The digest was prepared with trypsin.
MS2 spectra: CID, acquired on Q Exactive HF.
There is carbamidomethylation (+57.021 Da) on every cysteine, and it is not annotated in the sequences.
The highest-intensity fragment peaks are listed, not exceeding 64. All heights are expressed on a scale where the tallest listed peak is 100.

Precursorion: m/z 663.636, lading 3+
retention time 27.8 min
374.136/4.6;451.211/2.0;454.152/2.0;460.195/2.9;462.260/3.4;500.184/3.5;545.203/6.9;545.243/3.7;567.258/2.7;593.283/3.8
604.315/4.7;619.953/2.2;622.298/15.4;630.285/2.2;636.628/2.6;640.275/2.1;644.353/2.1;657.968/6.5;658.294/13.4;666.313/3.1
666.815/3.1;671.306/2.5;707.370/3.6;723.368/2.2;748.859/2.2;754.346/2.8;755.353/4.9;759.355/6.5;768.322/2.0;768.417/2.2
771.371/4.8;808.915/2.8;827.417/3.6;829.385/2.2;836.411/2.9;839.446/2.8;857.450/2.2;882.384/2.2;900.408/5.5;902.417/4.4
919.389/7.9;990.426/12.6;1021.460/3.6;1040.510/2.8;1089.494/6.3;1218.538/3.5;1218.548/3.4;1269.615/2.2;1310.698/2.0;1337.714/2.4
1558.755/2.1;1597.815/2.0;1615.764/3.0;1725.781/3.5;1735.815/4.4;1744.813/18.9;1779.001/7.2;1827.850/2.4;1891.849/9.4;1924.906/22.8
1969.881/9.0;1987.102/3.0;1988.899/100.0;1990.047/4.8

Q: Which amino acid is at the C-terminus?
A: Arginine, written R.

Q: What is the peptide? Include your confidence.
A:
1) PM(+15.99)EGNLLEVACHCSSLR (good)

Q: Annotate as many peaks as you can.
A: b3+ at 374.136, y7++ at 460.195, b5+ at 545.203, y9++ at 545.243, y5+ at 622.298, b6-H2O+ at 640.275, parent-NH3+++ at 657.968, b6+ at 658.294, y11++ at 666.313, y11++ iso1 at 666.815, b7-CH4SO+ at 707.370, b7-NH3+ at 754.346, y6+ at 759.355, b7+ at 771.371, b8-CH4SO+ at 836.411, b8+ at 900.408, y7+ at 919.389, y8+ at 990.426, y9+ at 1089.494, y10+ at 1218.538, y13+ at 1558.755, y14+ at 1615.764, y15+ at 1744.813, y16-CH4SO+ at 1827.850, y16+ at 1891.849, parent+ at 1988.899

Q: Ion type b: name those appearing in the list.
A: b3, b5, b6, b7 and b8.